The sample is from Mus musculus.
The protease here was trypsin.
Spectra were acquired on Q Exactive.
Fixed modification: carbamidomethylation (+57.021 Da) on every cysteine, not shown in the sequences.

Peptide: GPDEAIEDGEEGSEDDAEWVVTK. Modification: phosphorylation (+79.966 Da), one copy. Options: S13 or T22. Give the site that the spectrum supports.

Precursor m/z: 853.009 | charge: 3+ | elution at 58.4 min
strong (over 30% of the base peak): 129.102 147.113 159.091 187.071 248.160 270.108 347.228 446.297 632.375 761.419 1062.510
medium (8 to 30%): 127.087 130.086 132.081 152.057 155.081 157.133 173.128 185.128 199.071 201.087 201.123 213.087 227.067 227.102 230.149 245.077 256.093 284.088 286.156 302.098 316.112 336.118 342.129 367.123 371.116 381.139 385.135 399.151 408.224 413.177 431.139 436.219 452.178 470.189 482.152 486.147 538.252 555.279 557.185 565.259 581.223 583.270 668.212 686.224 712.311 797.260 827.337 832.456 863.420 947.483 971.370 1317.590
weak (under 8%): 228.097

Localized to S13: GPDEAIEDGEEGS[Phospho]EDDAEWVVTK. The site that agrees with y2 at 248.160, y3 at 347.228 and y5 at 632.375 is S13 and not T22.

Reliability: high, 99%
Fragment assignments:
248.16 → y2
347.23 → y3
159.09 → Imm-W
270.11 → b3
632.38 → y5
446.30 → y4
147.11 → y1
1062.51 → y9
129.10 → y1-H2O
187.07 → internal-GE
761.42 → y6
213.09 → internal-PD
470.19 → b5
947.48 → y8
1317.59 → y12-H3PO4
832.46 → y7
399.15 → b4
127.09 → a2
155.08 → b2
316.11 → internal-DEA
342.13 → internal-PDE
130.09 → y1-NH3
555.28 → a6
381.14 → b4-H2O
583.27 → b6
452.18 → b5-H2O
565.26 → b6-H2O
230.15 → y2-H2O
302.10 → internal-EDG
245.08 → internal-DE
431.14 → internal-EDGE
201.09 → internal-EA
227.07 → internal-DE-H2O
712.31 → b7
201.12 → internal-VT
286.16 → internal-WV
185.13 → internal-AI
284.09 → internal-EDG-H2O
827.34 → b8
173.13 → internal-VT-CO
157.13 → internal-AI-CO